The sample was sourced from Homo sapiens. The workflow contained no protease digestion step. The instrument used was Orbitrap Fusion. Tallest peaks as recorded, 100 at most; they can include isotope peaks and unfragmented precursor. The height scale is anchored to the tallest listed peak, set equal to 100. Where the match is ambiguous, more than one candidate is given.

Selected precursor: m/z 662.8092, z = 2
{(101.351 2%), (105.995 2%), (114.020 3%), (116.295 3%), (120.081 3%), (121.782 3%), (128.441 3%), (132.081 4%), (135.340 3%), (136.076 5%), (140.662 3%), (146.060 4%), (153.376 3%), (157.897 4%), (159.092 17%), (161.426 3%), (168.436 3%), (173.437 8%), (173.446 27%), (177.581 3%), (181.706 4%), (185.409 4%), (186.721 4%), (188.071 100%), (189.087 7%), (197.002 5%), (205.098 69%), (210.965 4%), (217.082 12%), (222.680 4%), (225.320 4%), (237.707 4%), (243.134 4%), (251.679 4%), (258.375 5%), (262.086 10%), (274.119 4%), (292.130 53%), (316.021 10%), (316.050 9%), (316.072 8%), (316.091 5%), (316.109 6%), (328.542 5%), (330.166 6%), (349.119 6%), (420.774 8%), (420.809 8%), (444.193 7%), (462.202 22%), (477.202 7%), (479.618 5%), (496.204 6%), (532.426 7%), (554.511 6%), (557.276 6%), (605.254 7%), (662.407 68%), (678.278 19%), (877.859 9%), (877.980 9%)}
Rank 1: SEIM(ox)NSLIESW
Est. probability: 99%
Next best: -
Modifications: oxidation on M4
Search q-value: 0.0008
From protein: E3 ubiquitin-protein ligase UBR2 (UBR2, Q8IWV8)
Species: Homo sapiens
Residues whose order the peaks leave open: S1-E2, N5-S6, L7-E9
Ions assigned:
159.09  immonium W
189.09  a2
205.10  y1
217.08  b2
274.12  y2-H2O
292.13  y2
330.17  b3
349.12  M(ox)NS internal
462.20  IM(ox)NS internal
477.20  b4
678.28  b6